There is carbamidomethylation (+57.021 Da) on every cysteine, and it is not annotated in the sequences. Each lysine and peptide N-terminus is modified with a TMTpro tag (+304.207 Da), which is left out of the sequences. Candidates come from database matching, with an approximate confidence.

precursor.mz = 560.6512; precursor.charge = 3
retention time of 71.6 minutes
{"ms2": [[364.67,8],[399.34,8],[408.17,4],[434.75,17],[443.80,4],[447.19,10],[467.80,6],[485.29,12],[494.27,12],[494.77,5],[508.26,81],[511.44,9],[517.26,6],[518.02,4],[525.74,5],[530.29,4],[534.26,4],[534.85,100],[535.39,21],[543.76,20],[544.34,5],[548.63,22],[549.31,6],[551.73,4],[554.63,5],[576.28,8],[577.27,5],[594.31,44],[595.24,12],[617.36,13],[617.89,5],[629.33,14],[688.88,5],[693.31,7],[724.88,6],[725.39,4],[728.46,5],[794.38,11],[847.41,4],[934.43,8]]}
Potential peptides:
- GPAVVSATVFNTGR (prob. 99%)
Mods: only the fixed ones
Calculated monoisotopic mass: 1678.9327 Da
Bonds covered: 8 of 13
Source protein: Putative lipoprotein (KY5_3735, A0A291QBB2)
Position in protein: 65-78
Stretches of unproven order: G1-A3, S6-A7, N11-T12, G13-R14
Annotation:
* 447.19 = y4
* 594.31 = y5
* 693.31 = y6
* 794.38 = y7
* 530.29 = b3
* 629.33 = b4
* 728.46 = b5
* 443.80 = b7²⁺
* 494.27 = b8²⁺
* 543.76 = b9²⁺
* 617.36 = b10²⁺
* 724.88 = b12²⁺
* 847.41 = y8-H2O
* 934.43 = y9-H2O
* 434.75 = b7-H2O²⁺
* 485.29 = b8-H2O²⁺
* 534.85 = b9-H2O²⁺
* 595.24 = y5 iso1

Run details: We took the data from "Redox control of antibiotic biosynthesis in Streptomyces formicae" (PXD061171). Organism(s): Streptomyces formicae. The sample: material: whole-cell biomass; medium: SFM agar; time: 5 days growth. Digested with trypsin. Acquisition details: instrument Orbitrap Eclipse, fragmentation CID. Fragment tolerance: 0.5 m/z.